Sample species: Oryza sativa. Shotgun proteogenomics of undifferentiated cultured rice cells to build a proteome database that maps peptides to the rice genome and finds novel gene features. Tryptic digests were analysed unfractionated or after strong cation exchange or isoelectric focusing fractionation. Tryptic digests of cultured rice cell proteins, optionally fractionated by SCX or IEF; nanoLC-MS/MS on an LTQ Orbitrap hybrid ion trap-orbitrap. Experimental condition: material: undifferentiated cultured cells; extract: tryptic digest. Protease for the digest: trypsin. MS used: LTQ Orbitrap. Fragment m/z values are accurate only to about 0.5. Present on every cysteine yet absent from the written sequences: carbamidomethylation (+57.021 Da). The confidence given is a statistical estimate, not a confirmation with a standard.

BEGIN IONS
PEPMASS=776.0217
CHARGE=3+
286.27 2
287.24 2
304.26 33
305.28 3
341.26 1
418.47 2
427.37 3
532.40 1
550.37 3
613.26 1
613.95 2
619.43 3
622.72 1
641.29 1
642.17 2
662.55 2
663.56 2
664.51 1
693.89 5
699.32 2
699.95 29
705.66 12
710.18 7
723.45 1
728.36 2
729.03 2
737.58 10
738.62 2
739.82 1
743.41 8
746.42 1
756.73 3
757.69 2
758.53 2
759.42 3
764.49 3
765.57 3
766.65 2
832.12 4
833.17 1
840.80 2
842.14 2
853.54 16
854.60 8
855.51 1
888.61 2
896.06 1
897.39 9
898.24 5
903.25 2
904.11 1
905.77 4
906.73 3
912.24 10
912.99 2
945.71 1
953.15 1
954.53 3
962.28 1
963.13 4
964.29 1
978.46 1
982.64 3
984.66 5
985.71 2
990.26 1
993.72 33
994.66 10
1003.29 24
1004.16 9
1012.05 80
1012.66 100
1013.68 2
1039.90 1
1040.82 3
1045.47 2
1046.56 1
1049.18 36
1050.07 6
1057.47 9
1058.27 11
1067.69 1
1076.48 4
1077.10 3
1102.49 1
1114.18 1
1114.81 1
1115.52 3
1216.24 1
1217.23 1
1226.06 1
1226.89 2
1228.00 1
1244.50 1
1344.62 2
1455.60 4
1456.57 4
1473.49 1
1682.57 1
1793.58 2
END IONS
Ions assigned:
- 304.26: y2
- 619.43: y5
- 853.54: y7
- 427.37: y7++
- 982.64: y8
- 710.18: y12++
- 832.12: y14++
- 912.24: y15++
- 993.72: y16++
- 1057.47: y17++
- 705.66: y17+++
- 1045.47: b8
- 737.58: b12++
- 954.53: b16++
- 1012.05: b17++
- 1076.48: b18++
- 1455.60: b12-H2O
- 728.36: b12-H2O++
- 1003.29: b17-H2O++ or b17-NH3++
- 1046.56: b8 isotope
ID: VIQYCDEHGNKEPHTVDER
Certainty: very high
Elemental formula: C97H148N30O35S
Bond coverage: 12 of 18
Species: Oryza sativa
Precursor neutral mass: 2325.043 Da
Order not fixed by the main ion series: V1-I2, D6-E7, G9-K11, P13-H14, T15-V16